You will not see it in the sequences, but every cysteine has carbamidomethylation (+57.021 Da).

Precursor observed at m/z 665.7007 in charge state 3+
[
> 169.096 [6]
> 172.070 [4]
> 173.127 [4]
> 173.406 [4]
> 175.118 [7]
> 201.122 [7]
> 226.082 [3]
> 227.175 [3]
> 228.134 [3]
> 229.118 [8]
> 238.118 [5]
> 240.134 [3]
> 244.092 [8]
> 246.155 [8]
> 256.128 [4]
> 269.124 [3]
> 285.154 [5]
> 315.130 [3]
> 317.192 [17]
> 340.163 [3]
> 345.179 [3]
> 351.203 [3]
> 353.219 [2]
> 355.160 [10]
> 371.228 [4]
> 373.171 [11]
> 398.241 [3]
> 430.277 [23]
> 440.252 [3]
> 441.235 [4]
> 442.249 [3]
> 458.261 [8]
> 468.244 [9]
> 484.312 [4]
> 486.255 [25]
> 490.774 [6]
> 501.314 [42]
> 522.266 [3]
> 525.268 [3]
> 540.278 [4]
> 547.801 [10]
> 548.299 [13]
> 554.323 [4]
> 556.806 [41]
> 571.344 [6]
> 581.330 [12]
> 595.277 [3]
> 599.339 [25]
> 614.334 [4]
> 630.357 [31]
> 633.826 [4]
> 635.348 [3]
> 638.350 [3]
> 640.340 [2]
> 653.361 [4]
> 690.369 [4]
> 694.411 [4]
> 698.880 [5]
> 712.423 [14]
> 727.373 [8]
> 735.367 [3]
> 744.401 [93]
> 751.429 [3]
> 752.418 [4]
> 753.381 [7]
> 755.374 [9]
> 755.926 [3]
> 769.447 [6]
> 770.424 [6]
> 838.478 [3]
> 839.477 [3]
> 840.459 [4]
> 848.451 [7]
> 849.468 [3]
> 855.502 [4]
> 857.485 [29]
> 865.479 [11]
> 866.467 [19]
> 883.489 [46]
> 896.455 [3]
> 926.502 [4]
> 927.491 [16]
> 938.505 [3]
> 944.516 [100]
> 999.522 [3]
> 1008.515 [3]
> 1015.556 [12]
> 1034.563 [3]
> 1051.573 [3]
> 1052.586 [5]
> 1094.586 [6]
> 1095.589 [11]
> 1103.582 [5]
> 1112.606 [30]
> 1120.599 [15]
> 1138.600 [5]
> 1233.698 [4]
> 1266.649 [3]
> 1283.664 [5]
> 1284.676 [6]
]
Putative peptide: IDGSLLLGNPASINEALAAR
P(correct): 99%
Mods: none
Precursor error: +0.3 ppm
Backbone bonds with an ion: 17 of 19
Organism: Ferrimicrobium acidiphilum
Measured neutral mass: 1994.080 Da
Assignments:
944.52 y9
744.40 y7
883.49 b9
501.31 y5
556.81 y11++
630.36 y6
1112.61 y11
857.49 y8
599.34 b6
486.26 b5
430.28 y4
866.47 b9-NH3
317.19 y3
927.49 y9-NH3
1120.60 b12-H2O
712.42 b7
548.30 y11-NH3++
581.33 b6-H2O
1015.56 y10
373.17 b4
865.48 b9-H2O
1095.59 y11-NH3
355.16 b4-H2O
547.80 y11-H2O++
468.24 b5-H2O
229.12 b2
727.37 y7-NH3
246.16 y2
458.26 a5
244.09 NE internal
175.12 y1
201.12 a2
1284.68 y13 M+1
1094.59 y11-H2O
769.45 b8
169.10 PA internal
571.34 a6
285.15 LGN internal
1138.60 b12
698.88 y14++
1283.66 y13
238.12 PAS-H2O internal
840.46 y8-NH3
256.13 PAS internal
371.23 GSLL internal
694.41 b7-H2O
633.83 y13-NH3++
1233.70 b13-H2O
926.50 y9-H2O
172.07 GN internal
690.37 y14-NH3++
226.08 NE-H2O internal
839.48 y8-H2O
228.13 IN internal
340.16 GNPA internal
751.43 b8-H2O
1051.57 b11
1034.56 b11-NH3
227.18 LL internal
269.12 GNP internal
1266.65 y13-NH3
398.24 LLGN internal
315.13 NEA internal
345.18 a4

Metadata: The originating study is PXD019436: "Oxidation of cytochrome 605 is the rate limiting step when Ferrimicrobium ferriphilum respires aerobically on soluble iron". The biological material was derived from Ferrimicrobium acidiphilum DSM 19497. The sample: strain: DSM 19497; material: cells. Proteins were subjected to digestion with trypsin. For these measurements the instrument was Orbitrap Fusion and fragmentation was done by HCD.